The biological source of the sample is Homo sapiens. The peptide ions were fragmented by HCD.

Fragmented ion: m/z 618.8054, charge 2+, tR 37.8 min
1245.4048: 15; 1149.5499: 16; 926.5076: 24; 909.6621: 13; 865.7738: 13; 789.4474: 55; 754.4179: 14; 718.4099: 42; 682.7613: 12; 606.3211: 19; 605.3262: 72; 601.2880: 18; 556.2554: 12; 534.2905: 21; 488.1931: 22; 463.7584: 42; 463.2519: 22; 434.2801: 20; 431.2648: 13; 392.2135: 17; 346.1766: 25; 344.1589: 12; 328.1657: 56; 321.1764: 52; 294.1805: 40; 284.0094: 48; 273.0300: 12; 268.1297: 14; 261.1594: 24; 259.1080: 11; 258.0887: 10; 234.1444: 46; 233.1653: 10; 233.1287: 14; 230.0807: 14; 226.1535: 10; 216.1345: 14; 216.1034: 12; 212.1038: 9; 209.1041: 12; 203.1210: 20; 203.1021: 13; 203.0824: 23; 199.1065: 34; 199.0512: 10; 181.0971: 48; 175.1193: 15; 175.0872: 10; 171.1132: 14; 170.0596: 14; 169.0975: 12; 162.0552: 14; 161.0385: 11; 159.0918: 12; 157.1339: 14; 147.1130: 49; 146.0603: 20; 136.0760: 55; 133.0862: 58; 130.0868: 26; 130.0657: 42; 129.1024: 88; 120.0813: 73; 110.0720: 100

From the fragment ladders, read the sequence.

The 2+ precursor ion, m/z 618.8054, has neutral mass 1235.596 Da.

y ladder as read from the C-terminus, with water plus a proton (19.018) as the base:
y1 147.1130: +128.0952 = K
y2 234.1444: +87.0314 = S
y3 321.1764: +87.0320 = S
y4 392.2135: +71.0371 = A
y5 463.2519: +71.0384 = A
y6 534.2905: +71.0386 = A
y7 605.3262: +71.0357 = A
y8 718.4099: +113.0837 = L/I
y9 789.4474: +71.0375 = A
y10 926.5076: +137.0602 = H
MH+ - last y ion: 310.10 = a gap (could be M(+15.99) + Y, in either order)

The steps fix (310.10 Da)HALAAAASSK, where a mass stands for residues that they leave open. I and L are not distinguished.

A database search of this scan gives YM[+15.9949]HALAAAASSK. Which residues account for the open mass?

The gap of 310.10 is YM[+15.9949], calculated 310.099.
The peptide's calculated mass is 1235.597 Da.

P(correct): 0.99
Peak assignments:
110.0720,imm. H
129.1024,y1-H2O
605.3262,y7
136.0760,imm. Y
789.4474,y9
321.1764,y3
147.1130,y1
234.1444,y2
463.7584,y10²⁺
718.4099,y8
130.0868,y1-NH3
926.5076,y10
463.2519,y5
534.2905,y6
392.2135,y4
216.1345,y2-H2O